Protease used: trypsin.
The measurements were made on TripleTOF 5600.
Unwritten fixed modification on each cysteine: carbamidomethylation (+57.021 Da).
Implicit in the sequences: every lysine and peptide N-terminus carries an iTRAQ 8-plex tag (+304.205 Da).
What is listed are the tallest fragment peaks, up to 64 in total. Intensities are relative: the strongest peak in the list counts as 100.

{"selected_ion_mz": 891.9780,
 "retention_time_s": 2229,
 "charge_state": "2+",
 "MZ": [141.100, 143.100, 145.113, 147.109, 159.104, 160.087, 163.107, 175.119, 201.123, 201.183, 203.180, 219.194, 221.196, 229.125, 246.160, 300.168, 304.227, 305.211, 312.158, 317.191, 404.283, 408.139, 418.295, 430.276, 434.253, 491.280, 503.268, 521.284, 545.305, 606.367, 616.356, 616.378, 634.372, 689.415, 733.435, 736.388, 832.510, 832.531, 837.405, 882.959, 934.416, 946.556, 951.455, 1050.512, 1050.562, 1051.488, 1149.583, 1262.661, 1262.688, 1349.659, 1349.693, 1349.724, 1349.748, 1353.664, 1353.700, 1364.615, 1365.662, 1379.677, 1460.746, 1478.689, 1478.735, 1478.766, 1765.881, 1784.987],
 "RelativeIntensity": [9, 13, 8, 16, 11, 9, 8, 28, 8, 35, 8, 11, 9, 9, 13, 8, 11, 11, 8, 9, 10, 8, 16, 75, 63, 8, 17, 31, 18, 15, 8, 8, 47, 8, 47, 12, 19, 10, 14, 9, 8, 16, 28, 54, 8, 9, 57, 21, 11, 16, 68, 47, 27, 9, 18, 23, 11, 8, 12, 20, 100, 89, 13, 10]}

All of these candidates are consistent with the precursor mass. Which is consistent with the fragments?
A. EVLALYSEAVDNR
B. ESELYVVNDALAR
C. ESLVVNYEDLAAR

C, sequence ESLVVNYEDLAAR.

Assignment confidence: high, 99%
Assignments:
175.12	y1
201.12	SL internal
229.13	y2-NH3
246.16	y2
300.17	y3-NH3
305.21	whole tag
317.19	y3
408.14	YED internal
430.28	y4
434.25	b1
503.27	b2-H2O
521.28	b2
545.31	y5
606.37	a3
616.36	b3-H2O
634.37	b3
733.44	b4
832.51	b5
837.41	y7
882.96	precursor-H2O^2
934.42	y8-NH3
946.56	b6
951.46	y8
1050.51	y9
1149.58	y10
1262.66	y11
1349.69	y12
1353.70	b9